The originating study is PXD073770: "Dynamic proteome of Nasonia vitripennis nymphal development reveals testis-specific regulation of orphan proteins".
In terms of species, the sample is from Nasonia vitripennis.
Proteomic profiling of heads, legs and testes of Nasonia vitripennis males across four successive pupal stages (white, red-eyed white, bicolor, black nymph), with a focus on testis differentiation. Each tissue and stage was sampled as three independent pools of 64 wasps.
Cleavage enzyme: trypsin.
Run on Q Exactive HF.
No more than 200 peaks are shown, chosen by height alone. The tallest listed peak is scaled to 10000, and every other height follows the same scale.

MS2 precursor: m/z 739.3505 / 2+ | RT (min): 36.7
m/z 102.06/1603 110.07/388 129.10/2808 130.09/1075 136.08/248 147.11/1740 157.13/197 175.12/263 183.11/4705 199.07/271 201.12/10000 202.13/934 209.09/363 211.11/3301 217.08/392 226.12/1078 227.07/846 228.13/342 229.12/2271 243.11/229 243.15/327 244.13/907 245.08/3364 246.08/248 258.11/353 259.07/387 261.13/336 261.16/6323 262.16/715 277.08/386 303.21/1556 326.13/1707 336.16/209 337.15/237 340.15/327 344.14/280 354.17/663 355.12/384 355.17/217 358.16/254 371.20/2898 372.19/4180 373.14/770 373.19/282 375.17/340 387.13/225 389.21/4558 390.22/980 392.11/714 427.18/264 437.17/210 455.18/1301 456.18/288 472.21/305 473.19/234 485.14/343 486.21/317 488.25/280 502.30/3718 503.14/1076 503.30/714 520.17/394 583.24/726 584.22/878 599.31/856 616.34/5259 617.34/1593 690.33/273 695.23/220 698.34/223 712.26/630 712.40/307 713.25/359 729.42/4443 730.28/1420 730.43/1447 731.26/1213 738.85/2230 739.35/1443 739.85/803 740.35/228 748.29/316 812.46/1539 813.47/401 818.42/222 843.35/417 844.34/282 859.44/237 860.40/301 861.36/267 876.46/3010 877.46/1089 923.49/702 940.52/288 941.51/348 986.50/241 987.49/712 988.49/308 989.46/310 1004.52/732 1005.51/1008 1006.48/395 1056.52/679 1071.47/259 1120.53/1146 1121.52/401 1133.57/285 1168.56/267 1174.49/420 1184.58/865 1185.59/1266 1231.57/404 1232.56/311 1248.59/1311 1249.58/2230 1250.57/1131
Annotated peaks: 147.11 -> y1; 261.16 -> y2; 389.21 -> y3; 502.30 -> y4; 616.34 -> y5; 729.42 -> y6; 876.46 -> y7; 1004.52 -> y8; 1133.57 -> y9; 1248.59 -> y10; 229.12 -> b2; 344.14 -> b3; 473.19 -> b4; 748.29 -> b6; 861.36 -> b7; 129.10 -> y1-H2O; 130.09 -> y1-NH3; 243.15 -> y2-H2O; 244.13 -> y2-NH3; 371.20 -> y3-H2O; 372.19 -> y3-NH3; 712.40 -> y6-NH3; 812.46 -> y7-CH4SO; 859.44 -> y7-NH3; 940.52 -> y8-CH4SO; 987.49 -> y8-NH3; 1184.58 -> y10-CH4SO; 1231.57 -> y10-NH3; 211.11 -> b2-H2O; 326.13 -> b3-H2O; 455.18 -> b4-H2O; 583.24 -> b5-H2O; 584.22 -> b5-NH3; 843.35 -> b7-H2O; 1071.47 -> b9-NH3; 102.06 -> a1; 201.12 -> a2; 738.85 -> parent++; 217.08 -> int(DE-CO); 227.07 -> int(DE-H2O); 228.13 -> int(LN); 243.11 -> int(QN); 245.08 -> int(DE); 258.11 -> int(EQ); 261.13 -> int(M(ox)L); 355.12 -> int(DEQ-H2O); 373.14 -> int(DEQ); 375.17 -> int(M(ox)LN); 488.25 -> int(M(ox)LNI); 520.17 -> int(DEQM(ox)); 202.13 -> a2 13C; 246.08 -> int(DE) 13C; 262.16 -> y2 13C; 373.19 -> y3-NH3 13C; 390.22 -> y3 13C; 456.18 -> b4-H2O 13C; 503.30 -> y4 13C; 617.34 -> y5 13C; 730.43 -> y6 13C; 739.35 -> parent++ 13C; 739.85 -> parent++ 13C2; 740.35 -> parent++ 13C3; 813.47 -> y7-CH4SO 13C; 844.34 -> b7-H2O 13C; 877.46 -> y7 13C; 941.51 -> y8-CH4SO 13C; 1185.59 -> y10-CH4SO 13C
Peptide call: EVDEQM(ox)LNIQNK picked at isotope +1, 65%; EVEDEM(ox)LNIQNK, 25%